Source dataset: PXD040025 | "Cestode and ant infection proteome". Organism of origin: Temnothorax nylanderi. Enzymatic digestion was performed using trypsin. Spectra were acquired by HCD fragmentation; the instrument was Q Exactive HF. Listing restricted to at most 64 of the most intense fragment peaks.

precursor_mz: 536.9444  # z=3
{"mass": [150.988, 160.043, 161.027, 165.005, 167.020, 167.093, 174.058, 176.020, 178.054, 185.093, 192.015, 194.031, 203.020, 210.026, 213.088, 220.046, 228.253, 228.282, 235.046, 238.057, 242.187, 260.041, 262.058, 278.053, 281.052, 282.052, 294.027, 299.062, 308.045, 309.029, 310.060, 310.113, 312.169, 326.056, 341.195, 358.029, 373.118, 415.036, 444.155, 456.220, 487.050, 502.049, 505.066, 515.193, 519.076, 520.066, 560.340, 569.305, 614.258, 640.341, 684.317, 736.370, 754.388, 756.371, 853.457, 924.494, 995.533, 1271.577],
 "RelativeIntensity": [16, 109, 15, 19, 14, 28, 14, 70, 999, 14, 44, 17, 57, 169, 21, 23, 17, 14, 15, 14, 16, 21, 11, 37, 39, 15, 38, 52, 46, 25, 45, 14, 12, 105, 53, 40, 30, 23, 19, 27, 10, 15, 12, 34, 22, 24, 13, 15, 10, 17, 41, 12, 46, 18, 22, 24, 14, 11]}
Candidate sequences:
1. LKPDC(+57.02)AAVNAIDH(+57.02)K (confidence 40%)
Observed mass: 1607.811 Da
Interpreted peaks:
m/z 341.20: y2 +H(+57.02)K
m/z 456.22: y3 +D
m/z 569.31: y4 +I
m/z 640.34: y5 +A
m/z 754.39: y6 +N
m/z 853.46: y7 +V
m/z 924.49: y8 +A
m/z 995.53: y9 +A
m/z 684.32: y12 2+ +PDC(+57.02)
m/z 242.19: b2 +LK
m/z 756.37: b7
m/z 736.37: y6-H2O